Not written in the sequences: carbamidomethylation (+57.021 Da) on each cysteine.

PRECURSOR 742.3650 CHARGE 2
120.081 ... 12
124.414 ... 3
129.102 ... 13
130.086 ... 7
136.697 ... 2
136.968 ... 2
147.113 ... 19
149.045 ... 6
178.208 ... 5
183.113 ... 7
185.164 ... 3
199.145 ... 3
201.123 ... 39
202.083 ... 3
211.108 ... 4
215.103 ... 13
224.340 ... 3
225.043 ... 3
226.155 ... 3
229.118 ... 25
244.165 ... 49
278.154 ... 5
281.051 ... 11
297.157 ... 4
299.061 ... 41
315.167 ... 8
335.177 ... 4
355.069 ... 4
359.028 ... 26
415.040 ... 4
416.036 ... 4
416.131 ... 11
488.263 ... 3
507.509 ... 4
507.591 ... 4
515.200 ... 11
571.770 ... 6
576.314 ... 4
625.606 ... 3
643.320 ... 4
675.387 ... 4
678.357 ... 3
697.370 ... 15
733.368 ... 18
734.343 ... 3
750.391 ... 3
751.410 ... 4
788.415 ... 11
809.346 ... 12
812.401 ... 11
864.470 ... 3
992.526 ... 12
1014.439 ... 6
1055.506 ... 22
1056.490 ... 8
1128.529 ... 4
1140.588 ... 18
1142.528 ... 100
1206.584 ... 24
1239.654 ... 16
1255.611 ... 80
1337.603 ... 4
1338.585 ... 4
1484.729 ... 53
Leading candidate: EVISGWDVGIAGMK + a sodium ion in place of a proton (+21.982 Da) (site open)
Assignment confidence: 90%
Lower-ranked matches: -
Ion assignments: 1142.528 y11+ | 1255.611 y12+ | 201.123 a2+ | 229.118 b2+ | 1206.584 b12+ | 1055.506 y10+ | 147.113 y1+ | 733.368 prec-H2O++ | 129.102 y1-H2O+ | 809.346 b7+ | 812.401 y8+ | 130.086 y1-NH3+ | 571.770 y11++ | 278.154 y2+ | 675.387 y7+ | 1337.603 b13+ | 211.108 b2-H2O+ | 335.177 y3+ | 576.314 y6+

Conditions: The study covers Spodoptera frugiperda and Trichoplusia ni. Conditions of this sample: strain: High Five; material: cells; extract: tryptic peptides, high pH reversed-phase prefractionated; method: MaxQuant Andromeda peak list, HCD FTMS. Proteins were proteolysed with trypsin. Fragment m/z values are singly charged equivalents where a charge could be assigned, and as recorded otherwise.